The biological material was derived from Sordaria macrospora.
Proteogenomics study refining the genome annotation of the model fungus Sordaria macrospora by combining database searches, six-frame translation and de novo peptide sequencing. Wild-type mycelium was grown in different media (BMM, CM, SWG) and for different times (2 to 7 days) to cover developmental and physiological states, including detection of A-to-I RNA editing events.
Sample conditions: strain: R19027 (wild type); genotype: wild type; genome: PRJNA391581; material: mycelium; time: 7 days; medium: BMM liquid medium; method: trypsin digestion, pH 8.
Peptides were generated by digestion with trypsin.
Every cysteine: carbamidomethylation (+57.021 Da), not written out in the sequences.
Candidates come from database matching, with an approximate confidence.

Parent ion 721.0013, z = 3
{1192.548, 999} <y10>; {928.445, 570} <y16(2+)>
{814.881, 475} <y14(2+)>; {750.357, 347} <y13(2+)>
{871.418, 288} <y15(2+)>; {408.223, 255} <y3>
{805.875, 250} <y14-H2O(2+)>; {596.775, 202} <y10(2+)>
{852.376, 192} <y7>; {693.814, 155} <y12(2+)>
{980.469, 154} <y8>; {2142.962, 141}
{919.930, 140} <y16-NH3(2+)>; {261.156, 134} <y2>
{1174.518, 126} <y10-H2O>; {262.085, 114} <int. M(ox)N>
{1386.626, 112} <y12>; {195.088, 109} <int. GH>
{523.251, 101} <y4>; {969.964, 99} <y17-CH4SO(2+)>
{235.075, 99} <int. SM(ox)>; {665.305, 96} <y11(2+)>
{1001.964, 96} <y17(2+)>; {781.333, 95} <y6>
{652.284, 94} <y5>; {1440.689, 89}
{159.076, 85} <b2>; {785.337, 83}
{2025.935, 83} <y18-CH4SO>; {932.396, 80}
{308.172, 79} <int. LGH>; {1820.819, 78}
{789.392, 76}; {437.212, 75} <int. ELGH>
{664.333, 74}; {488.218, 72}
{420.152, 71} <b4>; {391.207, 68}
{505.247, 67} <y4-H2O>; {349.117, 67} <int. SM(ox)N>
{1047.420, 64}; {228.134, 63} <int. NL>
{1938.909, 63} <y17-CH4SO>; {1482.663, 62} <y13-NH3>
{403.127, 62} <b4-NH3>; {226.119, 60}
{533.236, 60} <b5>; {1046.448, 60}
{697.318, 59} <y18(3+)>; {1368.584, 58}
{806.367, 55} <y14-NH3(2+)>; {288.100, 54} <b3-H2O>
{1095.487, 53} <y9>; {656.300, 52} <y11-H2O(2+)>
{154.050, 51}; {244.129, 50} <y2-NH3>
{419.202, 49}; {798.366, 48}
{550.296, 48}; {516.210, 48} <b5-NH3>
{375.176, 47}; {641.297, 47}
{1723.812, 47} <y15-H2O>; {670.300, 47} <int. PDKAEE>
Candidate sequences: {"ASM(ox)NLELGHPDKAEEDFNK": "very high, 99%"}
Modified residues: oxidation on M3
Chemical formula: C91H141N25O34S
Error: +1.3 ppm
Share of listed intensity explained: 84%
Bonds covered: 17 of 18
Source protein: TOM70 protein (SMACR_07824, A0A8S8ZQ78)
Protein positions: 381-399
Observed mass: 2159.982 Da